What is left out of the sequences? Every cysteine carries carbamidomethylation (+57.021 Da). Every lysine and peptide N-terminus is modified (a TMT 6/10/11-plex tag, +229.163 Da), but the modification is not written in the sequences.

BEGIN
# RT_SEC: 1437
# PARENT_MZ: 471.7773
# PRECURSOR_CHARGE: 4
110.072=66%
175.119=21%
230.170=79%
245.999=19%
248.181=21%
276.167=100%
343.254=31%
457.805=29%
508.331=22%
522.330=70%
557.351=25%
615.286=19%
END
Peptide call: LVDKEIISHDTR
Match confidence: 99%
Calculated mass: 1883.0882 Da
Backbone bonds with an ion: 7 of 11
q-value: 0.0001
Residues the ladder does not order: V2-D3, S8-D10
Peaks accounted for: 110.072 is H immonium, 175.119 is y1, 230.170 is cleaved tag, 276.167 is y2, 343.254 is b1, 457.805 is b4++, 522.330 is b5++, 557.351 is b3, 615.286 is y5

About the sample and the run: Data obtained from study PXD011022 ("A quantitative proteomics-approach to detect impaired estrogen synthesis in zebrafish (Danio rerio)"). This sample is of Danio rerio origin. Conditions of this sample: material: testis; time: 21 days exposure. For digestion, trypsin was used. The measurements were made on Q Exactive.